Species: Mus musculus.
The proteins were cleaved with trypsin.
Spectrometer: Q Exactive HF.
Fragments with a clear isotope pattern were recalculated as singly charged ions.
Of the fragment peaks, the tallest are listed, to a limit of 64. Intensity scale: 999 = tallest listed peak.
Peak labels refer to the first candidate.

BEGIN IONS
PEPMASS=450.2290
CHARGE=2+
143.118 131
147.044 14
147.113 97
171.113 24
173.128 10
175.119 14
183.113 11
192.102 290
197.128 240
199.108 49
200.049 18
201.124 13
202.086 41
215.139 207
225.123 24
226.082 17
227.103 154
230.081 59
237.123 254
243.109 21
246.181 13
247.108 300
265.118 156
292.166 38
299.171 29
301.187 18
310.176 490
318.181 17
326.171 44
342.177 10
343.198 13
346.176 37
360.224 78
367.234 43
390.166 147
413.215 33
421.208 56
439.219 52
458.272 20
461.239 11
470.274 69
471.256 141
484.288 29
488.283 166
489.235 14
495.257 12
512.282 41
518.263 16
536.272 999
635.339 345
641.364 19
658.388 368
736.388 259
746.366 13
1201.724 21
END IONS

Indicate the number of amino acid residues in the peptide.
Residues: 7.

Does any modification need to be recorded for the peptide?
Negative.

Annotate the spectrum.
- y1, 147.113
- y2, 310.176
- y3, 439.219
- y4, 536.272
- y5, 635.339
- y6, 736.388
- b2, 265.118
- b4, 461.239
- y2-H2O, 292.166
- y3-H2O, 421.208
- y4-H2O, 518.263
- b2-H2O, 247.108
- b3-H2O, 346.176
- a2, 237.123
- int. TV-CO, 173.128
- int. TV-H2O, 183.113
- int. VP, 197.128
- int. PE-CO, 199.108
- int. TV, 201.124
- int. PE, 227.103
- int. VPE, 326.171
- int. PEY, 390.166
- int. VPEY, 489.235

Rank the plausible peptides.
YTVPEYK - near certain

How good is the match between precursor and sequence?
With a calculated m/z of 450.2291, the error comes to -0.2 ppm.

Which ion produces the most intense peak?
m/z 536.272 is identified as y4, representing the last 4 residues (PEYK), charge 1+.

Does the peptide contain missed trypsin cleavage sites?
None were missed.